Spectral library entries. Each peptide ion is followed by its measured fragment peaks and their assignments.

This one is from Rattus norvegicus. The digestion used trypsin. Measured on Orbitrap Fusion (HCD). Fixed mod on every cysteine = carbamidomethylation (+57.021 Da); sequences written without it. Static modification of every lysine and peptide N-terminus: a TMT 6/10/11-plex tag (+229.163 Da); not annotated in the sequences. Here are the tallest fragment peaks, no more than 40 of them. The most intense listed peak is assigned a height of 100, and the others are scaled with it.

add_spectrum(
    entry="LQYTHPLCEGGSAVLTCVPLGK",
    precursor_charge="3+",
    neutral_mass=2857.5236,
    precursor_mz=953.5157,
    peakList=[(133.043,7,"imm C(cam)"),(183.149,25,"internal PL-CO"),(211.144,11,"internal PL"),(230.170,57,"whole tag"),(248.181,8),(262.086,8,"internal TC"),(290.081,9,"internal CE"),(315.259,12,"a1"),(343.255,24,"b1"),(371.175,15,"internal PLC"),(376.276,17,"y1"),(422.748,17),(427.740,11,"b5-H2O^2"),(433.298,51,"y2"),(436.745,38,"b5^2"),(471.313,43,"b2"),(485.272,8,"b6^2"),(527.816,23),(541.814,14,"b7^2"),(546.382,17,"y3"),(606.382,18,"a3"),(607.831,7),(621.829,11,"b8^2"),(634.377,38,"b3"),(643.434,100,"y4"),(686.351,9,"b9^2"),(691.398,13),(707.429,15,"a4"),(714.860,8,"b10^2"),(717.414,28,"b4-H2O"),(735.424,71,"b4"),(742.503,10,"y5"),(743.371,9,"b11^2"),(772.891,7),(777.882,22,"b12-H2O^2"),(786.888,10,"b12^2"),(813.401,8,"b13-H2O^2"),(844.488,28,"a5"),(854.472,11,"b5-H2O"),(872.483,57,"b5")]
)
Match confidence: 99%

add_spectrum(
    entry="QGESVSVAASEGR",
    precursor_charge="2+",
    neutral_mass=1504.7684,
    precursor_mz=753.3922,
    peakList=[(151.874,14),(158.092,26,"y1-NH3"),(159.112,10),(171.076,10),(173.149,9),(175.119,45,"y1"),(186.153,10),(188.159,10),(215.114,19,"y2-NH3"),(230.170,100,"whole tag"),(232.140,55,"y2"),(247.196,14),(248.181,10),(326.146,10),(330.234,38,"a1"),(358.229,37,"b1"),(400.211,20),(409.216,14),(415.250,12,"b2"),(448.215,10,"y4"),(516.298,20,"a3"),(519.252,10,"y5"),(544.293,34,"b3"),(590.290,10,"y6"),(631.325,37,"b4"),(702.399,14,"a5"),(730.394,24,"b5"),(744.387,10,"prec-H2O^2"),(776.390,16,"y8"),(799.415,37,"b6-H2O"),(817.426,63,"b6"),(916.494,18,"b7"),(962.490,28,"y10"),(987.532,15,"b8"),(1058.567,11,"b9"),(1148.555,29,"y12"),(1330.630,11),(1333.634,10),(1347.651,30),(1350.659,33)]
)
Match confidence: 99%

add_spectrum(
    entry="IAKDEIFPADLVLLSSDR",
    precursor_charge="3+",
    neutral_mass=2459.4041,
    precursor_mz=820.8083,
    peakList=[(120.081,19,"imm F"),(136.076,7),(141.102,8,"internal PA-CO"),(158.092,7,"y1-NH3"),(169.097,9,"internal PA"),(175.119,36,"y1"),(201.123,7,"internal LS"),(230.170,73,"whole tag"),(248.180,20),(284.124,30,"internal PAD"),(315.259,14,"a1"),(343.254,17,"b1"),(365.239,15),(376.276,15),(397.208,15,"internal PADL"),(407.799,8),(414.292,7,"b2"),(443.792,65,"b4^2"),(464.210,11,"y4"),(494.316,28),(496.277,9,"internal PADLV"),(508.313,100,"b5^2"),(550.857,30),(564.855,32,"b6^2"),(577.293,10,"y5"),(624.392,21),(638.389,35,"b7^2"),(690.377,22,"y6"),(728.450,7),(779.947,52,"b10^2"),(780.898,6),(789.446,10,"y7"),(836.490,9,"b11^2"),(902.529,30,"y8"),(1015.618,14,"b5"),(1017.555,8,"y9"),(1088.590,9,"y10"),(1152.145,12),(1185.644,32,"y11"),(1332.712,13,"y12")]
)
Match confidence: 99%

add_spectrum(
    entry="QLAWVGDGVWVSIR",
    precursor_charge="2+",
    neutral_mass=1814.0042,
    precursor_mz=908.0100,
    peakList=[(120.081,13),(159.091,28,"imm W"),(173.128,7),(173.149,5),(175.119,19,"y1"),(176.159,10),(188.159,8),(226.118,7),(230.170,100,"whole tag"),(230.176,6),(247.197,5),(248.181,28),(301.207,8),(301.244,22),(329.239,39),(330.233,10,"a1"),(343.177,5,"internal WVG"),(358.229,34,"b1"),(365.240,5),(372.245,8),(376.277,10),(442.323,26),(443.326,35),(471.313,21,"b2"),(541.392,13),(542.350,24,"b3"),(542.395,21),(625.432,7),(642.440,5),(643.440,20),(728.429,9,"b4"),(787.457,6),(787.956,7),(816.473,31,"y7"),(988.521,5,"y9"),(1056.564,5,"b8"),(1057.573,7,"b8 M+1"),(1274.671,6),(1345.707,6),(1458.788,5)]
)
Match confidence: 99%